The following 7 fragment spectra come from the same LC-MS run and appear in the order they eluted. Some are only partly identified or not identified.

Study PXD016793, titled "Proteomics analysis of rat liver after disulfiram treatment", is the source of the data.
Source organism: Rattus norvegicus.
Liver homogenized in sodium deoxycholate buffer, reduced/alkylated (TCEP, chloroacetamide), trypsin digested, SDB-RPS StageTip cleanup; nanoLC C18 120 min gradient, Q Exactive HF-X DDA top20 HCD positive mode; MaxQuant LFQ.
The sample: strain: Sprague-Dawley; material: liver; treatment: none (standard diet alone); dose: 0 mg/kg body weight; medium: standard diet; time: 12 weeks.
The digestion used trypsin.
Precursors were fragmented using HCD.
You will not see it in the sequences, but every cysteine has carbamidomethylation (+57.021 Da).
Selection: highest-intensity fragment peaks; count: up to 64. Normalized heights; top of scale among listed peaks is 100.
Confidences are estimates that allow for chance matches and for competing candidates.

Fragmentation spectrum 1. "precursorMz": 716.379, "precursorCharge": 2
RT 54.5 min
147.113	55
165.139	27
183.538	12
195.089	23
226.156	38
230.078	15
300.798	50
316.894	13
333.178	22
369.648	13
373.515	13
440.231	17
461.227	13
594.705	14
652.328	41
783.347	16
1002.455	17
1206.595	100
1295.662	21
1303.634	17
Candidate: KPPINVYSEAGEK
Confidence: high
Runners-up: none close
Assigned peaks:
y1 147.113
y3 333.178
y7 783.347
y11 1206.595
y12 1303.634
y12(2+) 652.328
b2 226.156

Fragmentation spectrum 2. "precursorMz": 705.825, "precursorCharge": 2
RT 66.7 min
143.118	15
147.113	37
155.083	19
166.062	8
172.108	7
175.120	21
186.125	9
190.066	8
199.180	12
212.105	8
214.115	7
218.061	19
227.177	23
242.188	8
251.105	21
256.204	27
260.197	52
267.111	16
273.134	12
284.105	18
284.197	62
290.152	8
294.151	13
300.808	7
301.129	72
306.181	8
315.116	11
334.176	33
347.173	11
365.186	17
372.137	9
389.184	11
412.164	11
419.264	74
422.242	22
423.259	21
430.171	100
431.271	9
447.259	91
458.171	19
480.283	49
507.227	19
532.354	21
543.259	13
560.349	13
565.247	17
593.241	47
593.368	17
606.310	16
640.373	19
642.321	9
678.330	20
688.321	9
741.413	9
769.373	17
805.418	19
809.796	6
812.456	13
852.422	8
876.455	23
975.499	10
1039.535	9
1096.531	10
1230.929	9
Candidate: CGPGYATPLEAM(+15.99)K
Confidence: high
Runners-up: none close
Assigned peaks:
y1 147.113
y2 294.151
y3 365.186
y7 805.418
y8 876.455
y9 1039.535
y10 1096.531
b2 218.061
b3 315.116
b4 372.137
y6-CH4SO 640.373
y8-CH4SO 812.456
a2 190.066

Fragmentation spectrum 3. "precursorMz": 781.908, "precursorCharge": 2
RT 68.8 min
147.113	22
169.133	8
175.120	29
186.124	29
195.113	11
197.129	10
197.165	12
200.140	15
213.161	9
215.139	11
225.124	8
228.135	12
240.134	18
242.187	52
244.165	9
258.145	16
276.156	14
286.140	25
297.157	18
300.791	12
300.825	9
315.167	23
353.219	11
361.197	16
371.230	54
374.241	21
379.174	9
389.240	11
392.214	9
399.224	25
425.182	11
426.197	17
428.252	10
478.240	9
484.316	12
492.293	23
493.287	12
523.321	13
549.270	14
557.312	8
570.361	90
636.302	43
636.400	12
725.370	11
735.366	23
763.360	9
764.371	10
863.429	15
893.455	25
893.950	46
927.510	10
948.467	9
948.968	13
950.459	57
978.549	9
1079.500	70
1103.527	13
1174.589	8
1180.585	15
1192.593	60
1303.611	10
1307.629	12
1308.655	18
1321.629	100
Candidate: LKELESQVSCLEK
Confidence: very high
Runners-up: none close
Assigned peaks:
y1 147.113
y2 276.156
y3 389.240
y4 549.270
y5 636.302
y6 735.366
y7 863.429
y8 950.459
y9 1079.500
y10 1192.593
y11 1321.629
y12(2+) 725.370
b2 242.187
b3 371.230
b4 484.316
b8 927.510
b10 1174.589
y2-H2O 258.145
y11-H2O 1303.611
b3-H2O 353.219
internal-QV-CO 200.140
internal-QV 228.135
internal-SQV-H2O 297.157
internal-SQV 315.167

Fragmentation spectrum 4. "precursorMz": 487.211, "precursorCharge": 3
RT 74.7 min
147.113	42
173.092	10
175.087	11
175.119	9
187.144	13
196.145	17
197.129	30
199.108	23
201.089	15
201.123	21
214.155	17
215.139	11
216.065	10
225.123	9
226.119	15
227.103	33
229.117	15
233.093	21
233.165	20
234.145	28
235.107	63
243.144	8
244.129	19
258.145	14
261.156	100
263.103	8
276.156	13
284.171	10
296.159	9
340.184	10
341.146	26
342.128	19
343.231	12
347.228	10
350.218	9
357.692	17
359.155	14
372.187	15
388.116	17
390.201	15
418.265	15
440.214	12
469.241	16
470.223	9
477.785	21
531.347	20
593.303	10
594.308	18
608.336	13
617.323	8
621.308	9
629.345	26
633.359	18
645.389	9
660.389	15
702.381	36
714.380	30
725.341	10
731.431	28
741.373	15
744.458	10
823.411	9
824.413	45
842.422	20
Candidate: DFEEM(+15.99)YPTFHK
Confidence: high
Runners-up: none close
Assigned peaks:
y1 147.113
y2 284.171
y5 629.345
y7(2+) 470.223
b2 263.103
a2 235.107

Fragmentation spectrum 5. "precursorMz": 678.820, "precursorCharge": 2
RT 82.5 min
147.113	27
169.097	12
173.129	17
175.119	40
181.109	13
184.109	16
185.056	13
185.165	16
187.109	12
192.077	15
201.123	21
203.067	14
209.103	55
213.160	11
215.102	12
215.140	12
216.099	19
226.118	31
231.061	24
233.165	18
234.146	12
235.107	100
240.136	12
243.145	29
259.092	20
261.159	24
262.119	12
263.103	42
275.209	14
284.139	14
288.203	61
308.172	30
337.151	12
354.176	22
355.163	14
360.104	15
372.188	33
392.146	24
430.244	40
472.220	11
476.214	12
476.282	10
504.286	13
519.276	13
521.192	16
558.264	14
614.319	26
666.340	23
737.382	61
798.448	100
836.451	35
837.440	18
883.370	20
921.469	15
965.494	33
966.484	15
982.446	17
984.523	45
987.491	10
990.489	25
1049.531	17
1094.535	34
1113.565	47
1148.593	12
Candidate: DFEDIFMNGLR
Confidence: high
Runners-up: none close
Assigned peaks:
y1 175.119
y2 288.203
y6 737.382
y8 965.494
y9 1094.535
b2 263.103
b3 392.146
a2 235.107

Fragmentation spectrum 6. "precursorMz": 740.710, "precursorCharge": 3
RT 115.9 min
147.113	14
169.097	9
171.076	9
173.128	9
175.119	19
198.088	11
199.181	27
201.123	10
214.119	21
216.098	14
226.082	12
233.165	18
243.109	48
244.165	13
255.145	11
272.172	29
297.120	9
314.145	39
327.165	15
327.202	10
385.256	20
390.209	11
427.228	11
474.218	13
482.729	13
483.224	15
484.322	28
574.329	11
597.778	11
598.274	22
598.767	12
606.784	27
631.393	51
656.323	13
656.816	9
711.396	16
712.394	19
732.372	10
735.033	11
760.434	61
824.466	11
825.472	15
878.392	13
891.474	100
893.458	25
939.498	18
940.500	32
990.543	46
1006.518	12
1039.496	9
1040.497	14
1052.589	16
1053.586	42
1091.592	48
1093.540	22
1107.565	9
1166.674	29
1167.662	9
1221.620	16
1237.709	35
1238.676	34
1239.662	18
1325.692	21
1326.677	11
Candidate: QSGVKEEHSFTVMEFVLPR
Confidence: very high
Runners-up: none close
Assigned peaks:
y1 175.119
y2 272.172
y3 385.256
y4 484.322
y5 631.393
y6 760.434
y7 891.474
y8 990.543
y9 1091.592
y11 1325.692
b2 216.098
y2-NH3 255.145
b2-H2O 198.088
b8-NH3 878.392
b9-H2O(2+) 482.729
b9-NH3(2+) 483.224
b11-H2O(2+) 606.784
b12-H2O(2+) 656.323
b12-NH3(2+) 656.816
precursor-NH3(3+) 735.033
internal-TV-CO 173.128
internal-TV 201.123

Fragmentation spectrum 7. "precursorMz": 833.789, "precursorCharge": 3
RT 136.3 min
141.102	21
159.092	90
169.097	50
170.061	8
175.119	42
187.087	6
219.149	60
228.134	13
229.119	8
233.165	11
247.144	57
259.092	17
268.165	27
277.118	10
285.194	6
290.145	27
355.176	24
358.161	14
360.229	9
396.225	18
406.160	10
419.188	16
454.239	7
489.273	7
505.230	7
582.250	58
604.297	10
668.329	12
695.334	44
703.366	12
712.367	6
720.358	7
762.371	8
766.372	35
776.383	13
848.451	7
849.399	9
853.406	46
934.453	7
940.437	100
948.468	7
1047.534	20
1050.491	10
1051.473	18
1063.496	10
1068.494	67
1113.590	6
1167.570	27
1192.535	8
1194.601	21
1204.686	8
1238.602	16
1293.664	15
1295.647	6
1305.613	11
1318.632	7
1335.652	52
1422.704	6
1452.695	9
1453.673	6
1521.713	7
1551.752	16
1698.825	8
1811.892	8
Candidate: GYPPSIPADAVVQYDVELIALIR
Confidence: low
Runners-up: none close
Assigned peaks:
y1 175.119
y10 1204.686
b7 712.367
b13 1295.647
a3 290.145
Apparently also in the isolation window: VFIEDVSKEFVEEFIWPAVQSSALYEDR, charge 4, m/z 833.92; its peaks: b2 247.144, b3 360.229, y3 419.188, b4 489.273, y4 582.250, b5 604.297, y5 695.334, b6 703.366, y6 766.372, y7 853.406, y8 940.437, b9 1047.534, y9 1068.494, y10 1167.570, b10 1194.601, y11 1238.602, b11 1293.664, y12 1335.652, b13 1551.752, b14 1698.825